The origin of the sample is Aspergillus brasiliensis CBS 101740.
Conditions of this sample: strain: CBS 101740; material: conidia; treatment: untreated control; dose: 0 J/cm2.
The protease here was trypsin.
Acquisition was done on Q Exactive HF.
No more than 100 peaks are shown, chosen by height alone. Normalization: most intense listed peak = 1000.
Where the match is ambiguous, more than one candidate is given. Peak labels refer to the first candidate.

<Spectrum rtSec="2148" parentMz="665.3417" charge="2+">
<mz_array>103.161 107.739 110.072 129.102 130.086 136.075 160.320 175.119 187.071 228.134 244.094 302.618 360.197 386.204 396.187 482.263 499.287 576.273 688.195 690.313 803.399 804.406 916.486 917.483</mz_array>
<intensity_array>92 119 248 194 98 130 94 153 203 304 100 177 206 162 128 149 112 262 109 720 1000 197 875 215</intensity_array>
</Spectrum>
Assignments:
- 175.12: y1
- 187.07: b2
- 228.13: internal-LN
- 244.09: b3
- 360.20: y3
- 396.19: b5-H2O
- 576.27: y5
- 690.31: y6
- 803.40: y7
- 804.41: y7 isotope
- 916.49: y8
- 917.48: y8 isotope
Likeliest peptide: GEGGLLLNSEGQR - 0.99
Mods: none
Molecular formula: C54H92N18O21
Calculated monoisotopic mass: 1328.6684 Da
Explained intensity: 72%
Bonds covered: 8 of 12
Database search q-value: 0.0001
From protein: fumarate reductase (NADH) (ASPBRDRAFT_43079, A0A1L9UJ02)
Position in protein: 141-153
Taxon: Aspergillus brasiliensis
Order not fixed by the main ion series: G1-E2, G4-L5, S9-E10, G11-Q12